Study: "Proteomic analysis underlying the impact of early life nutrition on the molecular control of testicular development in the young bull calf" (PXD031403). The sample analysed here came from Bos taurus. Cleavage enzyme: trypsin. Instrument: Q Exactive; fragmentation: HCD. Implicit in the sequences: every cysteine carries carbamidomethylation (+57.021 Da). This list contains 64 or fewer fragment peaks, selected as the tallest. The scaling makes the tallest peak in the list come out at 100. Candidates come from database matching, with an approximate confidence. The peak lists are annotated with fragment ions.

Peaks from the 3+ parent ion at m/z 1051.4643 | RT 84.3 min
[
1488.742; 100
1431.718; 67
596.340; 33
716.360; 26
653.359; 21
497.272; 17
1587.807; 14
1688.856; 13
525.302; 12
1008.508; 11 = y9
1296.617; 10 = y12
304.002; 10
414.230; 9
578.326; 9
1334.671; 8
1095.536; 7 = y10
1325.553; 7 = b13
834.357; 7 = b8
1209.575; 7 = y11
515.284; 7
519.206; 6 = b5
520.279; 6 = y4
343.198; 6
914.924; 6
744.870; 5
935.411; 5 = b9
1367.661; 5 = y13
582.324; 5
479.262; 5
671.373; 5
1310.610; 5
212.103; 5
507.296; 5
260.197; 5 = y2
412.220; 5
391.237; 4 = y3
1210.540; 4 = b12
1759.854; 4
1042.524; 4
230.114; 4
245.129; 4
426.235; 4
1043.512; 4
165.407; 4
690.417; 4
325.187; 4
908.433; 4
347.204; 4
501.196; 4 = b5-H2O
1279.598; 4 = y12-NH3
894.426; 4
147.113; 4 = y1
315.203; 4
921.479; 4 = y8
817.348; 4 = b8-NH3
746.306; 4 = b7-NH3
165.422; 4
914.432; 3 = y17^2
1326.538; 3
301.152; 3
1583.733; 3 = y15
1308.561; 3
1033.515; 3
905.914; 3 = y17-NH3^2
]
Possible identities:
1) QSSTDPFATSSTDPFSEASNSSNTSVEMLK [very high]
Mods: none | Molecular formula: C130H202N34O55S | Monoisotopic mass: 3151.3775 Da | Error: -2.1 ppm | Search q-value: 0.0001 | Protein match: Epidermal growth factor receptor pathway substrate 15 (EPS15, A0A3Q1NM87) | Position in protein: 683-712 | Organism: Bos taurus
Likely interfering peptide: ASALATVGPPTELMTSEVTAR [z=2] - 230.11 b3, 343.20 b4, 347.20 y3, 515.28 b6, 671.37 b8, 1334.67 y12, 1431.72 y13, 1488.74 y14, 1587.81 y15, 1688.86 y16